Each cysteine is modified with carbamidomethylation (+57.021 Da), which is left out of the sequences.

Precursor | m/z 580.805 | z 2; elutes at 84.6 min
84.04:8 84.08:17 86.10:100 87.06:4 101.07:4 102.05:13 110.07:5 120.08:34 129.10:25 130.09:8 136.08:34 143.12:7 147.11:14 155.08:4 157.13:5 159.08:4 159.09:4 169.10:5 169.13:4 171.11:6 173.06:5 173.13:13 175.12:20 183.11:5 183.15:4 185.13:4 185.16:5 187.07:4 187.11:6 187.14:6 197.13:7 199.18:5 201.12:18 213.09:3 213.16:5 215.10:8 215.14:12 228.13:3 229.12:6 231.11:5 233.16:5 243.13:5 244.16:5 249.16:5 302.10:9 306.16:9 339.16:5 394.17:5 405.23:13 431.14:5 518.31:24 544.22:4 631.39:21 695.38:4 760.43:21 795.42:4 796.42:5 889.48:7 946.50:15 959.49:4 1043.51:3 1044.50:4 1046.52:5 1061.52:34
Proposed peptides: {"VDGEELLVMR": "99%"}
Modifications: none
Calculated monoisotopic mass: 1159.5907 Da
Share of listed intensity explained: 55%
Cleavages seen: 9 of 9
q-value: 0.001
Assignments: Imm-E-H2O 84.04; Imm-L/I 86.10; Imm-E 102.05; int(GE-CO) 159.08; int(DG) 173.06; y1 175.12; int(LV-CO) 185.16; int(GE) 187.07; a2 187.11; int(LV) 213.16; b2 215.10; int(EL-CO) 215.14; int(VM) 231.11; int(EL) 243.13; int(DGE) 302.10; y2 306.16; y3 405.23; int(DGEE) 431.14; y4 518.31; y5 631.39; y6 760.43; y7 889.48; y8 946.50; y9-H2O 1043.51; y9-NH3 1044.50; y9 1061.52

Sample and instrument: The protease here was trypsin. Peptides were fragmented with HCD and the spectra were recorded on Q Exactive Plus.